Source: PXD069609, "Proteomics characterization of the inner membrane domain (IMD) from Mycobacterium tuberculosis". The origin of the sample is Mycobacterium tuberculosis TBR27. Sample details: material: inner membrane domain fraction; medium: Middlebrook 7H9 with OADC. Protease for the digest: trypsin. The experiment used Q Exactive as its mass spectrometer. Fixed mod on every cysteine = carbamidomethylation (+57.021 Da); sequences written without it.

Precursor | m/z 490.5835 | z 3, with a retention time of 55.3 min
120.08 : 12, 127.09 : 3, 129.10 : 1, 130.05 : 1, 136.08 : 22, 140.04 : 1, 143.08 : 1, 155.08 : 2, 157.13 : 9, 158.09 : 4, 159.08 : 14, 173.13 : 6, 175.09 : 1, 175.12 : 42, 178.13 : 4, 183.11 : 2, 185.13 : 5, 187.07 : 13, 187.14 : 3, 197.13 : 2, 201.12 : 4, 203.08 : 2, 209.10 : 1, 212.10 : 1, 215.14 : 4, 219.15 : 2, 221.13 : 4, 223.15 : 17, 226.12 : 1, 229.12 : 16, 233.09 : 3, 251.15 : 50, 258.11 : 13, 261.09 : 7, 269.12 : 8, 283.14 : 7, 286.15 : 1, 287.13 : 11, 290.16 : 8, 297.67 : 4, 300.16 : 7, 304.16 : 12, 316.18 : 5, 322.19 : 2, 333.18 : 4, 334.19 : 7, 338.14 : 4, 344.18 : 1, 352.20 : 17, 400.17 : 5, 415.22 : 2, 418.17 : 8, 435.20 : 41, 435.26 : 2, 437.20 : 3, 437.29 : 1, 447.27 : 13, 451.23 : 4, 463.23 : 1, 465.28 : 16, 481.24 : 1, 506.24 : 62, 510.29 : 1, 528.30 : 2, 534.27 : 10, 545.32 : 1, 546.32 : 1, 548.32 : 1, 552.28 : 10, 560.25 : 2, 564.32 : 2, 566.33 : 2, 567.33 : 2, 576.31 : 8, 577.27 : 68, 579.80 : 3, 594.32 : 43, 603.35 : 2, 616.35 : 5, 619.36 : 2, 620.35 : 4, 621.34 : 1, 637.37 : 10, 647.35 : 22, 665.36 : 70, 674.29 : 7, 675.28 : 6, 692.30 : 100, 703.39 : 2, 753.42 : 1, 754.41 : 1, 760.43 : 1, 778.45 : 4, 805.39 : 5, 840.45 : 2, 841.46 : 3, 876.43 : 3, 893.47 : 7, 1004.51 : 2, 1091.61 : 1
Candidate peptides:
1) HLTIEAIDAAMER (prob. 99%)
Modified residues: none
Monoisotopic mass: 1468.7344 Da
Cleavages seen: 11 of 12
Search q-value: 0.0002
Protein match: tRNA pseudouridine synthase B (truB, P9WHP7)
Location: 97-109
Neutral mass: 1468.729 Da
Fragment annotation:
  175.12 y1
  304.16 y2
  435.20 y3
  506.24 y4
  577.27 y5
  692.30 y6
  805.39 y7
  251.15 b2
  352.20 b3
  465.28 b4
  594.32 b5
  297.67 b5 2+
  665.36 b6
  333.18 b6 2+
  778.45 b7
  893.47 b8
  158.09 y1-NH3
  286.15 y2-H2O
  287.13 y2-NH3
  418.17 y3-NH3
  560.25 y5-NH3
  674.29 y6-H2O
  675.28 y6-NH3
  338.14 y6-NH3 2+
  334.19 b3-H2O
  447.27 b4-H2O
  576.31 b5-H2O
  647.35 b6-H2O
  760.43 b7-H2O
  223.15 a2
  437.29 a4
  566.33 a5
  637.37 a6
  143.08 int AA
  157.13 int AI-CO
  159.08 int DA-CO
  175.09 int AM-CO
  185.13 int AI
  187.07 int DA
  187.14 int LT-CO
  197.13 int LT-H2O
  201.12 int ID-CO
  203.08 int AM
  215.14 int LT
  229.12 int ID
  233.09 int ME-CO
  258.11 int DAA
  261.09 int ME
  300.16 int AID
  344.18 int TIE
  415.22 int TIEA